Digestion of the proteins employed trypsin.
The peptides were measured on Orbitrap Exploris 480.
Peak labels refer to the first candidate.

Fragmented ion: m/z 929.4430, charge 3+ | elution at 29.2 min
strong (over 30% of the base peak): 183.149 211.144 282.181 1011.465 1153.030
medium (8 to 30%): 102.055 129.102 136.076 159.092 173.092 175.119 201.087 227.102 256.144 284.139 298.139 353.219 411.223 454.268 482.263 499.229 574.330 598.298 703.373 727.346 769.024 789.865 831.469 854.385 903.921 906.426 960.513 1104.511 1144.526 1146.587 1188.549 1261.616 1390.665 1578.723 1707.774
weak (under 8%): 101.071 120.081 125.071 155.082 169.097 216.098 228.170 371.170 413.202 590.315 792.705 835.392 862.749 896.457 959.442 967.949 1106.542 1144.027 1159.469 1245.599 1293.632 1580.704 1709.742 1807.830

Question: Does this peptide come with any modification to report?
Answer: None to report.

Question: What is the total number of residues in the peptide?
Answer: 24 residues in total.

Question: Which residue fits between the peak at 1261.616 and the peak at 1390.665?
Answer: Observed 129.049, residue mass 129.043, matched to glutamate (E).

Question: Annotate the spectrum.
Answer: 175.119 y1 +R, 574.330 y5, 703.373 y6 +E, 831.469 y7 +K, 960.513 y8 +E, 1146.587 y9 +W, 1261.616 y10 +D, 1390.665 y11 +E, 1578.723 y13 +GM, 789.865 y13++, 1707.774 y14 +E, 854.385 y14++, 903.921 y15++ +V, 967.949 y16++ +Q, 1011.465 y17++ +S, 1104.511 y18++ +W, 1153.030 y19++ +P, 1188.549 y20++ +A, 862.749 y22+++ +PL, 201.087 b2 +AE, 298.139 b3 +P, 411.223 b4 +L, 482.263 b5 +A, 959.442 y16-NH3++, 1144.027 y19-H2O++, 1144.526 y19-NH3++, 173.092 a2, 454.268 a5, 169.097 internal AP, 183.149 internal PL-CO, 211.144 internal PL, 216.098 internal SQ, 227.102 internal EP, 256.144 internal PW-CO, 282.181 internal PLA, 284.139 internal PW, 371.170 internal PWS, 499.229 internal PWSQ, 598.298 internal PWSQV, 727.346 internal PWSQVE, 101.071 imm(Q), 102.055 imm(E), 159.092 imm(W)

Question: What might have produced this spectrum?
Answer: {"AEPLAPWSQVEGMEDWEKESALQR": 0.99}